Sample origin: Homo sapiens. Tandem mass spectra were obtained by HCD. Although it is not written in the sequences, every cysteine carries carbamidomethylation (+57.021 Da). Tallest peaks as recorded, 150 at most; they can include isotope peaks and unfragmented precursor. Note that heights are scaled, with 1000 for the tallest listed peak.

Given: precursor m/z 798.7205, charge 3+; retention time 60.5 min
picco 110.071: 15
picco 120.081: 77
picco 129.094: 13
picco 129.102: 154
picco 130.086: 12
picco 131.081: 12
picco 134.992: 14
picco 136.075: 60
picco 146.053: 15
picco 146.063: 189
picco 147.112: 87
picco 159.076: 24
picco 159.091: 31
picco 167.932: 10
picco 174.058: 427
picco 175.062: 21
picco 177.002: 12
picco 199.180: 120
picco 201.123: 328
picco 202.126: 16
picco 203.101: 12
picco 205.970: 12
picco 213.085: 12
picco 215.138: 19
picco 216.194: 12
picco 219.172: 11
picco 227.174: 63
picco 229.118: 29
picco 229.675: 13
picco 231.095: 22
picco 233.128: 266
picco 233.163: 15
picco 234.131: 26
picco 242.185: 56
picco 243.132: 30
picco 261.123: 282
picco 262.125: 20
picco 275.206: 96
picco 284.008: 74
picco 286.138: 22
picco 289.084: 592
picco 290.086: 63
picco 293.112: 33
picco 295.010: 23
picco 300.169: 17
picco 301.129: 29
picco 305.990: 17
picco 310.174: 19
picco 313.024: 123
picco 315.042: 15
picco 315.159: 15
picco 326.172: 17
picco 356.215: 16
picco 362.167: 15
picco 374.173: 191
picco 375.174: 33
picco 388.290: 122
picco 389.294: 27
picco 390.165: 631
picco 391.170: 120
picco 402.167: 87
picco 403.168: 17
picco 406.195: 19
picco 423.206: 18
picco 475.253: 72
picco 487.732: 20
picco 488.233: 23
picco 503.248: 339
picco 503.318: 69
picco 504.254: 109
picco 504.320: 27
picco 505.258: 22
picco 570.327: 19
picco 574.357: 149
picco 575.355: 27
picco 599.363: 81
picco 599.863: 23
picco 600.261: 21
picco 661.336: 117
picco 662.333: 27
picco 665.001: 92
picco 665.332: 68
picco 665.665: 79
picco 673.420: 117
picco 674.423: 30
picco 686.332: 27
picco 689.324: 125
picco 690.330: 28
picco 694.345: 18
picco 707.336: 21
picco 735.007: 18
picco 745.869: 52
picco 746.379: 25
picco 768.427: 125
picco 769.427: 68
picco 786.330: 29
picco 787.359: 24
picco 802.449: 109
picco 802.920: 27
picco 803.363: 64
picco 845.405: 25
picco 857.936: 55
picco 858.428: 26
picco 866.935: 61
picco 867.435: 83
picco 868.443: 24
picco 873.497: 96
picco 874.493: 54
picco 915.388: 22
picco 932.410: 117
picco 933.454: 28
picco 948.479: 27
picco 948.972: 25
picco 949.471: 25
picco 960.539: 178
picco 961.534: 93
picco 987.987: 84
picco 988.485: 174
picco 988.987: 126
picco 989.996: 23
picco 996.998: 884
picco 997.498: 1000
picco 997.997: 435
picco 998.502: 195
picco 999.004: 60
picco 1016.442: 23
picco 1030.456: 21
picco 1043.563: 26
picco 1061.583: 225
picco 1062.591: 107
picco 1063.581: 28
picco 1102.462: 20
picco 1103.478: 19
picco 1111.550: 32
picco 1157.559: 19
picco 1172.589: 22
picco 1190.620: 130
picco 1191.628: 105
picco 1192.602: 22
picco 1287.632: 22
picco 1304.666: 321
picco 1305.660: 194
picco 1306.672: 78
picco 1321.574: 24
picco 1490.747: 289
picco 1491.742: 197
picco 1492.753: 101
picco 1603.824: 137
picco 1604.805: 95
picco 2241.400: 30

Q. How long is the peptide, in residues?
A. The peptide is 20 residues long.

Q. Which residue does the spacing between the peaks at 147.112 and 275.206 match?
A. The gap comes to 128.094. The residue that fits is lysine (K), residue mass 128.095.

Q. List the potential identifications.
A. (+42.01)-MDIPYELWNETSAEVADLKK
Assignment confidence: very strong
Competing matches: none

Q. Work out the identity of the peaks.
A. 147.112 (y1); 275.206 (y2); 388.290 (y3); 503.318 (y4); 574.357 (y5); 673.420 (y6); 873.497 (y8); 960.539 (y9); 1061.583 (y10); 1190.620 (y11); 1304.666 (y12); 1490.747 (y13); 745.869 (y13^2); 1603.824 (y14); 866.935 (y15^2); 948.479 (y16^2); 996.998 (y17^2); 665.001 (y17^3); 174.058 (b1); 289.084 (b2); 402.167 (b3); 129.102 (y1-H2O); 130.086 (y1-NH3); 1043.563 (y10-H2O); 1287.632 (y12-NH3); 857.936 (y15-H2O^2); 987.987 (y17-H2O^2); 988.485 (y17-NH3^2); 146.063 (a1); 374.173 (a3); 131.081 (int. SA-CO); 159.076 (int. SA); 201.123 (int. DI-CO); 203.101 (int. ET-CO); 213.085 (int. ET-H2O); 215.138 (int. EL-CO); 229.118 (int. DI); 231.095 (int. ET); 233.128 (int. PY-CO); 242.185 (int. LK); 243.132 (int. EL); 261.123 (int. PY); 286.138 (int. VAD); 293.112 (int. YE); 300.169 (int. LW); 301.129 (int. WN); 326.172 (int. DIP); 390.165 (int. PYE); 406.195 (int. YEL); 503.248 (int. IPYE); 689.324 (int. PYELW); 136.075 (imm. Y); 159.091 (imm. W); 175.062 (b1 iso1); 202.126 (int. DI-CO iso1); 234.131 (int. PY-CO iso1); 262.125 (int. PY iso1); 290.086 (b2 iso1); 375.174 (a3 iso1); 389.294 (y3 iso1); 391.170 (int. PYE iso1); 403.168 (b3 iso1); 504.254 (int. IPYE iso1); 504.320 (y4 iso1); 505.258 (int. IPYE iso2); 575.355 (y5 iso1); 665.332 (y17^3 iso1); 665.665 (y17^3 iso2); 674.423 (y6 iso1); 690.330 (int. PYELW iso1); 867.435 (y15^2 iso1); 874.493 (y8 iso1); 948.972 (y16^2 iso1); 949.471 (y16^2 iso2); 961.534 (y9 iso1); 988.987 (y17-NH3^2 iso1); 997.498 (y17^2 iso1); 997.997 (y17^2 iso2); 998.502 (y17^2 iso3); 1062.591 (y10 iso1); 1191.628 (y11 iso1); 1305.660 (y12 iso1); 1306.672 (y12 iso2); 1491.742 (y13 iso1); 1492.753 (y13 iso2)